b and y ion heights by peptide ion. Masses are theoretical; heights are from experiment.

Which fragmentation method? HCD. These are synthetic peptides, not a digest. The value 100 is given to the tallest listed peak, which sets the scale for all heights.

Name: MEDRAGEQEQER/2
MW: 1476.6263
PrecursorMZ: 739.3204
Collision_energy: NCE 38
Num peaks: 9
175.119 99 y1
432.220 41 y3
532.218 41 b4
551.765 100 y9²⁺
609.279 82 y10²⁺
789.320 48 b7
946.422 44 y8
1046.421 38 b9
1174.479 36 b10

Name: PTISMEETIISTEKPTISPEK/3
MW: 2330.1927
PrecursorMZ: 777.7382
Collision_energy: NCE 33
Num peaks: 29
147.113 27 y1
187.108 4 y3²⁺
199.108 78 b2
276.155 10 y2
312.192 13 b3
373.208 75 y3
386.216 6 y7²⁺
399.224 28 b4
460.240 38 y4
573.324 8 y5
608.825 8 y11²⁺
659.307 8 b6
665.367 11 y12²⁺
771.425 100 y7
772.432 34 y14²⁺
788.349 12 b7
889.397 14 b8
899.520 23 y8
901.475 5 y16²⁺
966.995 6 y17²⁺
1002.481 6 b9
1010.511 17 y18²⁺
1028.562 16 y9
1067.053 5 y19²⁺
1129.610 22 y10
1216.642 75 y11
1329.726 41 y12
1442.810 9 y13
1543.858 7 y14

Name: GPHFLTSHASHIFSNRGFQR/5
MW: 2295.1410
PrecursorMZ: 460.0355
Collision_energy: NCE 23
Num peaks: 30
155.081 4 b2
175.119 1 y1
292.140 5 b3
337.842 1 y8³⁺
375.537 10 y9³⁺
389.209 1 y6²⁺
391.525 6 b11³⁺
421.223 4 y10³⁺
429.219 42 b12³⁺
432.725 38 y7²⁺
439.219 5 b8²⁺
450.234 6 y11³⁺
473.913 14 y12³⁺
474.738 2 b9²⁺
478.242 2 b13³⁺
506.260 100 y8²⁺
507.253 17 b14³⁺
507.267 17 y4
518.254 2 b10²⁺
519.599 20 y13³⁺
548.610 14 y14³⁺
552.293 4 b5
562.802 14 y9²⁺
582.292 11 y15³⁺
586.783 28 b11²⁺
619.987 7 y16³⁺
653.341 2 b6
674.847 5 y11²⁺
710.366 6 y12²⁺
1035.501 2 b10

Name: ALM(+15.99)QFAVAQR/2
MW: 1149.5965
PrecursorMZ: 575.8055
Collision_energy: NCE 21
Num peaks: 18
175.119 9 y1
185.128 8 b2
303.178 10 y2
332.164 18 b3
374.215 39 y3
460.222 11 b4
473.283 21 y4
483.745 100 y8²⁺
540.287 12 y9²⁺
544.320 45 y5
607.291 18 b5
678.328 16 b6
691.389 27 y6
777.396 21 b7
819.447 43 y7
848.433 6 b8
966.483 15 y8
976.492 5 b9

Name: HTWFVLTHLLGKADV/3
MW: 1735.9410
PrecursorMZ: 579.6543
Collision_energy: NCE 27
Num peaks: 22
118.086 22 y1
233.113 25 y2
239.114 89 b2
426.751 55 y8²⁺
477.274 23 y9²⁺
489.267 61 y5
511.764 73 b8²⁺
568.306 54 b9²⁺
602.351 100 y6
624.848 24 b10²⁺
656.885 27 y12²⁺
671.330 26 b5
715.435 64 y7
717.406 15 b12²⁺
749.924 97 y13²⁺
752.925 18 b13²⁺
784.414 19 b6
800.448 68 y14²⁺
810.438 20 b14²⁺
852.494 19 y8
885.462 32 b7
1066.625 16 y10

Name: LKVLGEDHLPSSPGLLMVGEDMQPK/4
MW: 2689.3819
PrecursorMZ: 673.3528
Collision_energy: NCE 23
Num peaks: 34
147.113 4 y1
242.186 2 b2
244.166 25 y2
372.224 4 y3
402.681 2 y7²⁺
452.216 24 y8²⁺
477.593 1 b14³⁺
503.265 7 y4
515.287 6 b15³⁺
517.736 13 y9²⁺
552.982 25 b16³⁺
574.278 4 y10²⁺
596.662 15 b17³⁺
618.292 10 y5
629.685 10 b18³⁺
630.820 2 y11²⁺
638.848 5 b12²⁺
648.692 4 b19³⁺
659.331 11 y12²⁺
715.886 23 b14²⁺
730.049 2 b21³⁺
747.334 17 y6
751.373 2 y14²⁺
772.428 71 b15²⁺
804.356 92 y7
817.075 3 y23³⁺
828.970 100 b16²⁺
843.415 2 y16²⁺
894.490 56 b17²⁺
903.424 33 y8
944.024 5 b18²⁺
1005.573 3 b9
1034.464 12 y9
1094.570 5 b21²⁺

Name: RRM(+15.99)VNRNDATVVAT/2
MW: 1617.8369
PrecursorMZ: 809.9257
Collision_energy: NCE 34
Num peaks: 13
120.066 5 y1
191.103 10 y2
313.210 25 b2
472.254 34 b7²⁺
529.767 100 b8²⁺
665.344 19 b11²⁺
714.878 34 b12²⁺
731.875 32 y13²⁺
750.397 34 b13²⁺
946.495 15 y9
1060.538 10 y10
1159.607 19 y11
1306.642 8 y12

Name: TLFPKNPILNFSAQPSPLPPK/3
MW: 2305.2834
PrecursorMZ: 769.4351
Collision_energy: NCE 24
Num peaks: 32
147.113 7 y1
215.139 45 b2
244.166 7 y2
341.218 53 y3
362.207 19 b3
399.729 9 b7²⁺
456.271 7 b8²⁺
512.813 10 b9²⁺
569.835 13 b10²⁺
584.822 10 y11²⁺
638.387 12 y6
643.369 23 b11²⁺
686.885 10 b12²⁺
701.398 12 b6
722.403 6 b13²⁺
735.440 100 y7
786.433 6 b14²⁺
863.499 15 y8
911.535 16 b8
924.523 17 y17²⁺
934.536 28 y9
973.049 32 y18²⁺
983.543 10 b18²⁺
1021.568 36 y10
1024.619 10 b9
1032.070 34 b19²⁺
1138.662 10 b10
1168.636 12 y11
1282.679 16 y12
1372.762 4 b12
1395.763 9 y13
1443.799 6 b13

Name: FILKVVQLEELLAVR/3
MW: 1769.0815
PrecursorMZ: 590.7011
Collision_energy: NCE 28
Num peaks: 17
175.119 14 y1
261.160 47 b2
274.187 21 y2
345.224 67 y3
414.771 31 b7²⁺
458.309 75 y4
535.834 13 b9²⁺
571.393 52 y5
600.355 24 b10²⁺
700.435 100 y6
755.472 73 y13²⁺
812.014 11 y14²⁺
828.534 42 b7
829.478 52 y7
941.618 30 b8
1070.661 13 b9
1199.703 22 b10

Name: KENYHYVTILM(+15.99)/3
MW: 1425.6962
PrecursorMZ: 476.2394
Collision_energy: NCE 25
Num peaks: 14
166.053 100 y1
279.137 19 y2
336.659 2 b5²⁺
392.221 1 y3
418.190 4 b6²⁺
467.725 10 b7²⁺
518.248 44 b8²⁺
574.790 47 b9²⁺
631.332 32 b10²⁺
672.310 3 b5
835.373 1 b6
934.442 2 b7
1035.489 6 b8
1148.573 6 b9

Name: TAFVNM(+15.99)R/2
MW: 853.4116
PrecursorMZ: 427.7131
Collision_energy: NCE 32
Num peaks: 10
173.092 100 b2
175.119 16 y1
268.136 2 y4²⁺
320.160 14 b3
322.154 5 y2
341.671 9 y5²⁺
436.197 99 y3
535.266 92 y4
682.334 95 y5
753.371 13 y6

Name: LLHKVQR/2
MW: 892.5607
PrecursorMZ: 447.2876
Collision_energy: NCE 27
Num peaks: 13
175.119 6 y1
227.175 4 b2
303.178 3 y2
334.204 100 y5²⁺
364.234 13 b3
390.746 18 y6²⁺
402.246 14 y3
492.329 3 b4
530.341 28 y4
591.398 2 b5
667.400 24 y5
719.456 1 b6
780.484 2 y6

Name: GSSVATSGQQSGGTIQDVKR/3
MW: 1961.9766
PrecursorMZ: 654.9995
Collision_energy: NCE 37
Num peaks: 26
145.061 31 b2
175.119 47 y1
232.093 58 b3
303.214 22 y2
331.161 14 b4
402.198 6 b5
402.282 44 y3
430.253 3 y7²⁺
458.764 4 y8²⁺
487.275 5 y9²⁺
517.309 32 y4
530.791 7 y10²⁺
594.820 7 y11²⁺
645.368 51 y5
658.849 4 y12²⁺
687.360 16 y13²⁺
730.876 22 y14²⁺
758.452 24 y6
781.400 21 y15²⁺
816.919 18 y16²⁺
859.500 18 y7
916.521 27 y8
973.543 80 y9
1060.575 100 y10
1188.633 33 y11
1373.713 6 y13